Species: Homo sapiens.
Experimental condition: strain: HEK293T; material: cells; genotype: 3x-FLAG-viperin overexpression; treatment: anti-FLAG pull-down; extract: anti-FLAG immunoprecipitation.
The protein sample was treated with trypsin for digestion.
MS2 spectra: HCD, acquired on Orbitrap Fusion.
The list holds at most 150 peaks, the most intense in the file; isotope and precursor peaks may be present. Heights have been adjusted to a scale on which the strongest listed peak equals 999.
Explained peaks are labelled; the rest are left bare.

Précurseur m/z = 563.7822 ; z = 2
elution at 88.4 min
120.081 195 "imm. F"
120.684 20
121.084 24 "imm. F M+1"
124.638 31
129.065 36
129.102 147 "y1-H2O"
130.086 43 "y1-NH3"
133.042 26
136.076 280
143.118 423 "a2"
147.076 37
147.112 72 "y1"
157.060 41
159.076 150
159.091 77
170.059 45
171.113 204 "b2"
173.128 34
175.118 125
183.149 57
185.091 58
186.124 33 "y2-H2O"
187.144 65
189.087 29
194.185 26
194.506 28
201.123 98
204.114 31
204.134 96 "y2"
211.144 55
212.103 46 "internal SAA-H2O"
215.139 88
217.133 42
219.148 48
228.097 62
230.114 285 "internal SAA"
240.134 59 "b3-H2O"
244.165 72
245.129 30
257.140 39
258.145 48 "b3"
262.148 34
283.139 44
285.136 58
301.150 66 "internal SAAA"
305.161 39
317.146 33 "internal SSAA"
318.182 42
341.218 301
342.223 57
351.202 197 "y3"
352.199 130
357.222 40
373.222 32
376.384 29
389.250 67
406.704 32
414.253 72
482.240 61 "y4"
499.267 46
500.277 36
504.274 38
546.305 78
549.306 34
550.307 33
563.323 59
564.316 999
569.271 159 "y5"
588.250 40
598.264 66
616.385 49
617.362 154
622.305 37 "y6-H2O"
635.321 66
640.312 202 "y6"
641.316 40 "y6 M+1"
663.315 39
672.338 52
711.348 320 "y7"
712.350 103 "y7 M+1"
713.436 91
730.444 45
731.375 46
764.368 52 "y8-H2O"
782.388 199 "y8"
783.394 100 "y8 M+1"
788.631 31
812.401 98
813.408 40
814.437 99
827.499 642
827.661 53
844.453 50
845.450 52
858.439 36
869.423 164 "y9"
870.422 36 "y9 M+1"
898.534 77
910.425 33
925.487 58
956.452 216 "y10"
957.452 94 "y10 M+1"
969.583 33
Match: GLSSAAASMFGK, very high, 99%
PTMs: none
Theoretical neutral mass: 1125.5488 Da
Intensity explained: 39%
Bond coverage: 10 of 11
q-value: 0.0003
Protein: Ubiquinone biosynthesis protein COQ9, mitochondrial (COQ9, O75208)
Species: Homo sapiens
Neutral mass: 1125.550 Da
Order not fixed by the main ion series: G1-L2